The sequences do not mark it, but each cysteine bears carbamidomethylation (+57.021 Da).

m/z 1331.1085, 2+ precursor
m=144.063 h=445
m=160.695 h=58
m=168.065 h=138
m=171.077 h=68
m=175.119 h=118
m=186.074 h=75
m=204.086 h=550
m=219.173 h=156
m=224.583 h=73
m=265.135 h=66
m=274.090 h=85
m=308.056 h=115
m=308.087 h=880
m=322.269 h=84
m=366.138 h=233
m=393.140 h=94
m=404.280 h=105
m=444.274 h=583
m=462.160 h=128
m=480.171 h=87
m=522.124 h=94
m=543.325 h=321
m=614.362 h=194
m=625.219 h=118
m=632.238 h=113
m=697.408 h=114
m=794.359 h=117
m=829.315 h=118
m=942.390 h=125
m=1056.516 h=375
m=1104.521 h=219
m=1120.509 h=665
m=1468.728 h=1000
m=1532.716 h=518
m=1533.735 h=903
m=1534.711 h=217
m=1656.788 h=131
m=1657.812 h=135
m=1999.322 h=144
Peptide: NDYSYWLSTPALM[Oxidation]PMNM[Oxidation]APITGR
Est. probability: 0.40
Other contenders: NDYSYWLSTPALM[Oxidation]PM[Oxidation]NMAPITGR (confidence 0.35); NDYSYWLSTPALMPM[Oxidation]NM[Oxidation]APITGR (confidence 0.15)
Protein match: Collagen alpha-3(IV) chain (COL4A3, Q01955)
Location: 1517-1539
Matched peaks for the leading candidate:
mz,ion
175.119,y1
393.140,b3
462.160,b4-H2O
480.171,b4
543.325,y5
614.362,y6
625.219,b5-H2O
829.315,b6
942.390,b7

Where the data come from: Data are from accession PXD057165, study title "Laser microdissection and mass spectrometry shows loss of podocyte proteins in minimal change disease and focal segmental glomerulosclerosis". Organism: Homo sapiens. Sample details: material: kidney glomeruli (laser-microdissected, FFPE biopsy); clinical group: primary focal segmental glomerulosclerosis. Protease for the digest: trypsin. The mass spectrometer was Q Exactive.